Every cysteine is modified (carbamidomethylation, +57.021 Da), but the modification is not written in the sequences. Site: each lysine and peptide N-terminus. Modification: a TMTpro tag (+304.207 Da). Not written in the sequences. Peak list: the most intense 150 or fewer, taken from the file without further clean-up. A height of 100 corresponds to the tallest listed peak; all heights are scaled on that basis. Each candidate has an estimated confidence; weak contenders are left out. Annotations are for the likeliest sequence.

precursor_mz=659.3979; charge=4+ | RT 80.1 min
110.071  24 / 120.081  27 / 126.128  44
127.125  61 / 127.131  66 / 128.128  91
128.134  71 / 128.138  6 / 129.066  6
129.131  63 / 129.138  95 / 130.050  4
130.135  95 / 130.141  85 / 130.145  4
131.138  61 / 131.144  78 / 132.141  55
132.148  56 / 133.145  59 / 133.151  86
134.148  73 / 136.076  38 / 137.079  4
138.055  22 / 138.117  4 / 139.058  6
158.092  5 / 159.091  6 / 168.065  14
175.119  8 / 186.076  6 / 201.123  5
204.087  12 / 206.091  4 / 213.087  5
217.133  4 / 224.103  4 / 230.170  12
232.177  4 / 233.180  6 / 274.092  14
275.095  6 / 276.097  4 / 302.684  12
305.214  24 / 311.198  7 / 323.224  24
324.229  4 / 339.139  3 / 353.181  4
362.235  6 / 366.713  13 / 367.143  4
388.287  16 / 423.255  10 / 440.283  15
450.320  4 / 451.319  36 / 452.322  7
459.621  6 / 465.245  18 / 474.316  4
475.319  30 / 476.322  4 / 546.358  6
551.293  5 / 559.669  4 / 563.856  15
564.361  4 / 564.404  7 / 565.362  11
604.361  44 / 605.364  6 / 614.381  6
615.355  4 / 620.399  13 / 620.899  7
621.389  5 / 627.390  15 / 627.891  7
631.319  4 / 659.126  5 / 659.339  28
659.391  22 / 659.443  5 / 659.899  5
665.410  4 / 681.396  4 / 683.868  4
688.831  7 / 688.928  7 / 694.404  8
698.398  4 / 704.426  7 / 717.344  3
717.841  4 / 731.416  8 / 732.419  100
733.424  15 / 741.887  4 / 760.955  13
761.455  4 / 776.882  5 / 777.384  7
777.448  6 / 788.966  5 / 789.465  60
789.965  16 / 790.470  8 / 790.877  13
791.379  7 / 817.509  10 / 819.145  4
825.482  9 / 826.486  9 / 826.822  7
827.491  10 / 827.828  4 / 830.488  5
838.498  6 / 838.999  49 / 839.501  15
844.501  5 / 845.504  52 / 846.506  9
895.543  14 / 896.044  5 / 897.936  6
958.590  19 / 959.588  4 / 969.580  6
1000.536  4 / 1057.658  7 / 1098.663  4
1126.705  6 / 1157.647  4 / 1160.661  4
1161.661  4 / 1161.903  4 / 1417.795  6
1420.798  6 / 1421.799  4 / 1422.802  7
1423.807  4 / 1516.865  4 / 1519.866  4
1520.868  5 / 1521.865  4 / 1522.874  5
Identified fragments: y1 (451.319), y2 (565.362), y3 (694.404), y4 (1126.705), y4²⁺ (563.856), y5²⁺ (620.399), y6²⁺ (688.928), y6³⁺ (459.621), y8²⁺ (760.955), y9²⁺ (789.465), y10²⁺ (838.999), y10³⁺ (559.669), y11²⁺ (895.543), b1 (362.235), b2 (475.319), b3 (604.361), b4 (732.419), b5 (845.504), b6 (958.590), b7 (1057.658), b11²⁺ (698.398), y10-NH3²⁺ (830.488), b5-H2O (827.491), a4 (704.426), a5 (817.509), GGSH internal (339.139), imm. H (110.071), whole tag (305.214), reporter ion (126.128), reporter ion (127.125), reporter ion (127.131), reporter ion (128.128), reporter ion (128.134), reporter ion (128.138), reporter ion (129.131), reporter ion (129.138), reporter ion (130.135), reporter ion (130.141), reporter ion (130.145), reporter ion (131.138), reporter ion (131.144), reporter ion (132.141), reporter ion (132.148), reporter ion (133.145), reporter ion (133.151), reporter ion (134.148), y1 isotope (452.322), b2 isotope (476.322), y4²⁺ isotope (564.361), b3 isotope (605.364), y5²⁺ isotope (620.899), b4 isotope (733.424), y8²⁺ isotope (761.455), y9²⁺ isotope (789.965), y9²⁺ 2nd isotope (790.470), y10²⁺ isotope (839.501), b5 isotope (846.506), y11²⁺ isotope (896.044), b6 isotope (959.588)
Candidate sequences:
1. GLEQLLVGGSHLKENK - almost certain
PTMs: only the fixed ones
Mass error: -2.3 ppm
Explained intensity: 73%
Bond coverage: 14 of 15
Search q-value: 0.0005
Organism: Homo sapiens
Precursor neutral mass: 2633.562 Da
Residues whose order the peaks leave open: G9-S10

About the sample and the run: Species sampled: Homo sapiens. The digesting enzyme was trypsin. Precursors were fragmented using HCD; instrument: Orbitrap Exploris 480.